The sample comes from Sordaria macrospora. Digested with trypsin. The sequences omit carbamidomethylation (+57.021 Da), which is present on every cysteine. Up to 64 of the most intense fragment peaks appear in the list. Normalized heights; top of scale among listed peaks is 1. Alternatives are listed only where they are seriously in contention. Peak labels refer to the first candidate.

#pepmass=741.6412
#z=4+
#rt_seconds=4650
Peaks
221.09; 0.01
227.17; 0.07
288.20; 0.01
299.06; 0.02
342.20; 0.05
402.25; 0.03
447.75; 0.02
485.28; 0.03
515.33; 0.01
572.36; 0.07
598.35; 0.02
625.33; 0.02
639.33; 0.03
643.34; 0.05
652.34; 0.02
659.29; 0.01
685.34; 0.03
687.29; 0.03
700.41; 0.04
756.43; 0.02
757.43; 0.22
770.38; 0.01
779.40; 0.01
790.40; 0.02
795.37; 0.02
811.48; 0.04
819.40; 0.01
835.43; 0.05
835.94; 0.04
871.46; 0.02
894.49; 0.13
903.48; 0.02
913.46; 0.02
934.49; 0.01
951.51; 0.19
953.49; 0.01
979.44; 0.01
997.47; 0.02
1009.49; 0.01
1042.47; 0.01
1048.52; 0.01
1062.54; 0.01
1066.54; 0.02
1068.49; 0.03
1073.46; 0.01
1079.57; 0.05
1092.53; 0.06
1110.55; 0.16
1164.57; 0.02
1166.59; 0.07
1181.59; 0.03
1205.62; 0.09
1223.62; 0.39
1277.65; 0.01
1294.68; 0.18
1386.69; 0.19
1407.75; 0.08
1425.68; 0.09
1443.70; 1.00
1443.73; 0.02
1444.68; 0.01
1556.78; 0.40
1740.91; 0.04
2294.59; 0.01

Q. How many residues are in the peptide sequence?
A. The peptide is 27 residues long.

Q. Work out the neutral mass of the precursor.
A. That works out to 2962.536 Da: (m/z − 1.00728) × 4.

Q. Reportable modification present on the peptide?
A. No, nothing to report.

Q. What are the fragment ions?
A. 288.20 (y2+) | 402.25 (y3+) | 515.33 (y4+) | 572.36 (y5+) | 700.41 (y6+) | 757.43 (y7+) | 447.75 (y8++) | 951.51 (y9+) | 1079.57 (y10+) | 1166.59 (y11+) | 1386.69 (y13+) | 1443.70 (y14+) | 1556.78 (y15+) | 835.43 (y16++) | 227.17 (b2+) | 342.20 (b3+) | 652.34 (b5+) | 894.49 (b7+) | 1009.49 (b8+) | 1110.55 (b9+) | 1223.62 (b10+) | 1294.68 (b11+) | 1407.75 (b12+) | 1740.91 (b15+) | 934.49 (y9-NH3+) | 1062.54 (y10-NH3+) | 685.34 (y13-NH3++) | 1425.68 (y14-H2O+) | 770.38 (y15-NH3++) | 1092.53 (b9-H2O+) | 1205.62 (b10-H2O+) | 1277.65 (b11-NH3+) | 639.33 (b11-NH3++) | 221.09 (int(GY))

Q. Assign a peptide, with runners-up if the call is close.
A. LLDYFKNDTLALIGYGSQGHGQGLNLR
Estimated confidence: near certain